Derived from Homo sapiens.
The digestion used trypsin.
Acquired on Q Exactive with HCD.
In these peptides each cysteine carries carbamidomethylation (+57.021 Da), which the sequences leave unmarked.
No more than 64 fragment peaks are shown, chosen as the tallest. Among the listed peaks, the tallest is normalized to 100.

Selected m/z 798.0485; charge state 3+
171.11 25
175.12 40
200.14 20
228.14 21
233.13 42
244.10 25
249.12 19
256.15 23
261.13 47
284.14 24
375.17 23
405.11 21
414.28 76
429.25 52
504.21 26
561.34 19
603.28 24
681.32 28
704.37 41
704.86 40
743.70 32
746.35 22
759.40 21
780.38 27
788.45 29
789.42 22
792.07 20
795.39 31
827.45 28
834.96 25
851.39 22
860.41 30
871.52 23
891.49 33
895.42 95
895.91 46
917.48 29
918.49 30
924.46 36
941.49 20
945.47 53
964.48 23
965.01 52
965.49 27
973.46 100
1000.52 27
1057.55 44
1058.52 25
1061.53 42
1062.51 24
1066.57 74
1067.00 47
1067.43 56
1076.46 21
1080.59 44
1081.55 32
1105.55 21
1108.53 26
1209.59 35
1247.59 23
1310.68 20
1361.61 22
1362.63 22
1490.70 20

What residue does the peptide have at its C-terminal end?
R, that is, arginine.

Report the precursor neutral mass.
Subtract 1.00728 from the m/z and multiply the result by 3: 2391.124 Da.

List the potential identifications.
YPWGVAEVENGEHCDFTILR
Estimated confidence: 99%

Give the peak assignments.
175.12: y_1, 924.46: y_7, 1061.53: y_8, 1247.59: y_10, 1361.61: y_11, 681.32: y_11++, 1490.70: y_12, 795.39: y_13++, 895.42: y_15++, 973.46: y_17++, 261.13: b_2, 851.39: y_14-NH3++, 964.48: y_17-H2O++, 233.13: a_2, 228.14: int. GVA

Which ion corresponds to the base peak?
m/z: 973.46 | Ion: y_17++ | Description: the last 17 residues (GVAEVENGEHCDFTILR), charge 2+

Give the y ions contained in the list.
y1, y7, y8, y10, y11, y12, y13, y15 and y17.

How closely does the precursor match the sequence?
Referenced to the computed m/z of 798.0391, the error is +11.8 ppm.

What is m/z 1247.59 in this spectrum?
The peak at m/z 1247.59 is the ion y_10, which here means the last 10 residues (GEHCDFTILR), charge 1+.